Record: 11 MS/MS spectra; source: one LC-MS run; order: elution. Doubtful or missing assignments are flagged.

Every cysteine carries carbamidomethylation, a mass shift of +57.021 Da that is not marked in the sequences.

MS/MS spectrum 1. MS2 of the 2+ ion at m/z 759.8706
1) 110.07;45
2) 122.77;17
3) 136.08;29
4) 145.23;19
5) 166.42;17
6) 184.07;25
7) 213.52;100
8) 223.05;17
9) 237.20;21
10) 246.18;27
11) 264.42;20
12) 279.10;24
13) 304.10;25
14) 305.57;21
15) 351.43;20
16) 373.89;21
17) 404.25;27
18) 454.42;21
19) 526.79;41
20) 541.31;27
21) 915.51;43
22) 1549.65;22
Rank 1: YDSTHGK[Acetyl]FHGTVK
How sure: 99%
Competing matches: none
Elemental formula: C68H99N19O21; Matched intensity: 42%; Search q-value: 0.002; Precursor neutral mass: 1517.727 Da
Matched peaks: {"110.07": "imm(H)", "136.08": "imm(Y)", "246.18": "y2", "279.10": "b2", "404.25": "y4", "526.79": "y9²⁺", "541.31": "y5", "915.51": "y8"}

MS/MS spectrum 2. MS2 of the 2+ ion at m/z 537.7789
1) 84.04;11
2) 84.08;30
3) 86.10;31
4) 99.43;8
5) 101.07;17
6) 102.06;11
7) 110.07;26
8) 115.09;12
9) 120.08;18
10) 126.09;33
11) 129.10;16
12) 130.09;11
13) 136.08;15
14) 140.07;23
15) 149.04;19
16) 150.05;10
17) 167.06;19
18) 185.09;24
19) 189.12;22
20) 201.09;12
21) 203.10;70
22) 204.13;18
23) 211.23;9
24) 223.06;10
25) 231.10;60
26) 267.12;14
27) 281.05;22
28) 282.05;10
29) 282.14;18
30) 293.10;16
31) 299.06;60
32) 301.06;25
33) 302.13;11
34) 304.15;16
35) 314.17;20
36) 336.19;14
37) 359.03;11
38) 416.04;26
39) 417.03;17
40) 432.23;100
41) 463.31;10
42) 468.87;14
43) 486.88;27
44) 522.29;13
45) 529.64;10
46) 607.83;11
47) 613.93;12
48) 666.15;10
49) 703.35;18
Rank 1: TEAEIVPMGK
How sure: 55%
Competing matches: none
Precursor neutral mass: 1073.543 Da
Matched peaks: {"84.04": "imm(E-H2O)", "84.08": "imm(K-NH3)", "86.10": "imm(L/I)", "102.06": "imm(E)", "129.10": "y1-H2O", "130.09": "y1-NH3", "203.10": "a2", "204.13": "y2", "231.10": "b2", "302.13": "b3", "314.17": "int(AEI)", "432.23": "y4"}

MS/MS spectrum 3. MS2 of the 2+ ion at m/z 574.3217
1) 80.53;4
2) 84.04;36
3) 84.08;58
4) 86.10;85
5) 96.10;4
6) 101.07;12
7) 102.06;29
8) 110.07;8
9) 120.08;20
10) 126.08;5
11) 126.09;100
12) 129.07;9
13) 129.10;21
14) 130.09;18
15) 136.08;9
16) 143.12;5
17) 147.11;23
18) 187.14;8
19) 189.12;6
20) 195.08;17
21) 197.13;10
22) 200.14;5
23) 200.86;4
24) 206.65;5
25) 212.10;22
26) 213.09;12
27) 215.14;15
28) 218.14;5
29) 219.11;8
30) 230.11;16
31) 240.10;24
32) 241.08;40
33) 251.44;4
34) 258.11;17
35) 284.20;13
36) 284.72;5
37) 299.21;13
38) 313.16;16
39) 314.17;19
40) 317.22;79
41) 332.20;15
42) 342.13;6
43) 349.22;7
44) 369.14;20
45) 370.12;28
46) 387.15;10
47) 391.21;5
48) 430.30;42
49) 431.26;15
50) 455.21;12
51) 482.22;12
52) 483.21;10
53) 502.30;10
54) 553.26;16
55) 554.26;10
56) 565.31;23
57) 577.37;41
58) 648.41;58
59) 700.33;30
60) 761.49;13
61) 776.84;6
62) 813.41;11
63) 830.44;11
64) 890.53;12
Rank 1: QEEIAFLK[Acetyl]K
How sure: 99%
Competing matches: none
Elemental formula: C53H86N12O16; Matched intensity: 80%; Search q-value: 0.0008; Precursor neutral mass: 1146.629 Da
Matched peaks: {"84.04": "imm(E-H2O)", "84.08": "imm(K-NH3)", "86.10": "imm(L/I)", "101.07": "a1", "102.06": "imm(E)", "120.08": "imm(F)", "126.09": "imm(K(ac)-NH3)", "129.10": "y1-H2O", "130.09": "y1-NH3", "143.12": "imm(K(ac))", "147.11": "y1", "219.11": "int(AF)", "230.11": "a2", "240.10": "b2-H2O", "241.08": "b2-NH3", "258.11": "b2", "284.20": "int(LK[Acetyl])", "299.21": "y2-H2O", "317.22": "y2", "332.20": "int(IAF)", "369.14": "b3-H2O", "370.12": "b3-NH3", "387.15": "b3", "430.30": "y3", "431.26": "int(FLK[Acetyl])", "482.22": "b4-H2O", "483.21": "b4-NH3", "502.30": "int(AFLK[Acetyl])", "553.26": "b5-H2O", "565.31": "prec-H2O²⁺", "577.37": "y4", "648.41": "y5", "700.33": "b6-H2O", "761.49": "y6", "813.41": "b7-H2O", "890.53": "y7"}

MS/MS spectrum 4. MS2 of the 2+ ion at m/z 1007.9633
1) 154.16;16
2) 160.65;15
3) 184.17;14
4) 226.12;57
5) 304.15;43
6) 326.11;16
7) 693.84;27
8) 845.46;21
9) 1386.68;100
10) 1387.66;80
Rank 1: EASDPQPEEADGGLK[Acetyl]SWR picked at isotope +1
How sure: 60%
Competing matches: none
Precursor neutral mass: 2013.912 Da (M+1 peak)
Matched peaks: {"693.84": "y12²⁺", "845.46": "y7", "1386.68": "y12"}

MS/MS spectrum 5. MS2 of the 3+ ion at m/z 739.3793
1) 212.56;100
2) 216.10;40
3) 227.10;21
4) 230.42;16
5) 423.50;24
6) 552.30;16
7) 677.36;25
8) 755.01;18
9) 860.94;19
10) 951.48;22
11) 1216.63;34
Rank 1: SGAVGLSYGAHSNLCINQLVR
How sure: 60%
Competing matches: none
Precursor neutral mass: 2215.116 Da
Matched peaks: {"216.10": "b3", "677.36": "y11²⁺", "951.48": "y17²⁺", "1216.63": "y10"}

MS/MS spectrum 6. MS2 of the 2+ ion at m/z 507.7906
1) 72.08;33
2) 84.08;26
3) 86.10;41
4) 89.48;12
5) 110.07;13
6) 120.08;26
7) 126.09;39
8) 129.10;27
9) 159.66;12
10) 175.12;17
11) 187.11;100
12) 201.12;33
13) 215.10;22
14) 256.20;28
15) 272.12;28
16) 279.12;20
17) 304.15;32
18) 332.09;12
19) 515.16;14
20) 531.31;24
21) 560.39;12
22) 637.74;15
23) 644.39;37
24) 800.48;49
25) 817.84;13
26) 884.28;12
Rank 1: DVGVLK[Acetyl]WR
How sure: 99%
Competing matches: none
Elemental formula: C47H75N13O12; Matched intensity: 56%; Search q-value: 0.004; Precursor neutral mass: 1013.567 Da
Matched peaks: {"72.08": "imm(V)", "86.10": "imm(L/I)", "126.09": "imm(K(ac)-NH3)", "175.12": "y1", "187.11": "a2", "215.10": "b2", "272.12": "b3", "531.31": "y3", "644.39": "y4", "800.48": "y6"}

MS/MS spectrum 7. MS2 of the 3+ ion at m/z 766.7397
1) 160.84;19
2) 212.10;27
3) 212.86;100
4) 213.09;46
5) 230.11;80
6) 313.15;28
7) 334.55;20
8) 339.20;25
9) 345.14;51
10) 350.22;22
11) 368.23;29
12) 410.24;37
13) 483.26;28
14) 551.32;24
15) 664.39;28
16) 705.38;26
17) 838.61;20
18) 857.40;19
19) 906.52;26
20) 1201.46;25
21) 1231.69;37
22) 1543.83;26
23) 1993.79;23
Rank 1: TQDPAK[Acetyl]APNTPDILEIEFKK picked at isotope +1
How sure: 90%
Competing matches: none
Elemental formula: C103H165N25O34; Matched intensity: 57%; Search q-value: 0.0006; Precursor neutral mass: 2297.197 Da (M+1 peak)
Matched peaks: {"212.10": "b2-H2O", "213.09": "b2-NH3", "230.11": "b2", "313.15": "int(PNT)", "339.20": "int(PAK[Acetyl])", "345.14": "b3", "410.24": "int(PAK[Acetyl]A)", "551.32": "y4", "664.39": "y5", "906.52": "y7", "1231.69": "y10", "1543.83": "y13"}

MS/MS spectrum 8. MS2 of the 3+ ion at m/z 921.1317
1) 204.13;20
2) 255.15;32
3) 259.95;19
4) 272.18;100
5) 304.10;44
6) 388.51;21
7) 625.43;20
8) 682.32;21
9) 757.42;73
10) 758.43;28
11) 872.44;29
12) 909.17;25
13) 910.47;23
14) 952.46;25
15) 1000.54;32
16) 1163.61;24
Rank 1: WIQEK[Acetyl]LQIASDENYKDPTNLQGK picked at isotope +1
How sure: 45%
Competing matches: WIQEK[Acetyl]LQIASDEN[Deamidated]YKDPTNLQGK, probability 10%
Precursor neutral mass: 2760.373 Da (M+1 peak)
Matched peaks for the leading candidate: {"204.13": "y2", "272.18": "a2", "757.42": "y7", "872.44": "y8", "952.46": "y17-NH3²⁺", "1000.54": "y9", "1163.61": "y10"}

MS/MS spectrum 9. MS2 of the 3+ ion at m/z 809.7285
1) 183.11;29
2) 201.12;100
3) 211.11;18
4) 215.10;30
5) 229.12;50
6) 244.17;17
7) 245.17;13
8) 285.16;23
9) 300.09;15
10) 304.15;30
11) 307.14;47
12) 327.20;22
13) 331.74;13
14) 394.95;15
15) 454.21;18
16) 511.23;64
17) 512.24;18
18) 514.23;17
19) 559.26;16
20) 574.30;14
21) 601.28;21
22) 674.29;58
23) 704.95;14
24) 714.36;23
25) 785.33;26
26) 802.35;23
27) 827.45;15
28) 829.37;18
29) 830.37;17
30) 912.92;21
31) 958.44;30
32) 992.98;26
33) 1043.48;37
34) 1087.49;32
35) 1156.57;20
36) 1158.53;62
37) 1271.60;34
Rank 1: EVVDPTKCNLLAEK[Formyl]QYGFCK
How sure: 90%
Competing matches: none
Elemental formula: C106H167N27O34S2; Matched intensity: 73%; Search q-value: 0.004; Precursor neutral mass: 2426.164 Da
Matched peaks: {"201.12": "a2", "211.11": "b2-H2O", "215.10": "int(VD)", "229.12": "b2", "285.16": "int(K[Formyl]Q)", "307.14": "y2", "327.20": "int(PTK)", "454.21": "y3", "511.23": "y4", "601.28": "int(PTKCN)", "674.29": "y5", "714.36": "int(PTKCNL)", "785.33": "y6-NH3", "802.35": "y6", "958.44": "y7", "992.98": "y16²⁺", "1043.48": "b9", "1087.49": "y8", "1156.57": "b10", "1158.53": "y9", "1271.60": "y10"}

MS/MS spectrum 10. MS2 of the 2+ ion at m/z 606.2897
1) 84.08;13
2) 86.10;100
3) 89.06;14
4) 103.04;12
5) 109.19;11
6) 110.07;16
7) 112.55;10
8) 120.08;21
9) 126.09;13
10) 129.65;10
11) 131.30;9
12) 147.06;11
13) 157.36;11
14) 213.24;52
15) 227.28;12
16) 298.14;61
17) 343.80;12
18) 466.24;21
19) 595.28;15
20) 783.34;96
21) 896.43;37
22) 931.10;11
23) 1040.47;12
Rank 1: DSLLGMEFSGR
How sure: 90%
Competing matches: none
Elemental formula: C51H82N14O18S; Matched intensity: 60%; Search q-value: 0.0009; Precursor neutral mass: 1210.565 Da
Matched peaks: {"86.10": "imm(L/I)", "120.08": "imm(F)", "298.14": "b3-H2O", "466.24": "y4", "595.28": "y5", "783.34": "y7", "896.43": "y8"}

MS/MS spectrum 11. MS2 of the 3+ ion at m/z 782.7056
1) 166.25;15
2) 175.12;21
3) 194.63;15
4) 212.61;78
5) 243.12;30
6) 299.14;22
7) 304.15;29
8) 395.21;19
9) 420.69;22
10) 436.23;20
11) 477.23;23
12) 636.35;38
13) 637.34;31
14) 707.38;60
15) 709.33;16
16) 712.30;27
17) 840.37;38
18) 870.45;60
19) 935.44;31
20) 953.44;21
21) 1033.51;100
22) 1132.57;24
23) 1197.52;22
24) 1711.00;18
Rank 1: QPTCPGAQLCTVYYASLNFR
How sure: 99%
Competing matches: none
Elemental formula: C103H156N28O31S2; Matched intensity: 59%; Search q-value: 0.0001; Precursor neutral mass: 2345.095 Da
Matched peaks: {"175.12": "y1", "436.23": "y3", "636.35": "y5", "707.38": "y6", "712.30": "b7", "840.37": "b8", "870.45": "y7", "935.44": "b9-H2O", "953.44": "b9", "1033.51": "y8", "1132.57": "y9", "1197.52": "b11-NH3"}

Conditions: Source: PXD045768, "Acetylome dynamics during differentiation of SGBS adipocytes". The sample derives from Homo sapiens. Sample conditions: strain: SGBS; material: differentiating adipocytes (cells); treatment: adipogenic differentiation; extract: acetyl-lysine immunoaffinity enriched peptides. Enzyme: trypsin. Note that the instrument was Q Exactive HF.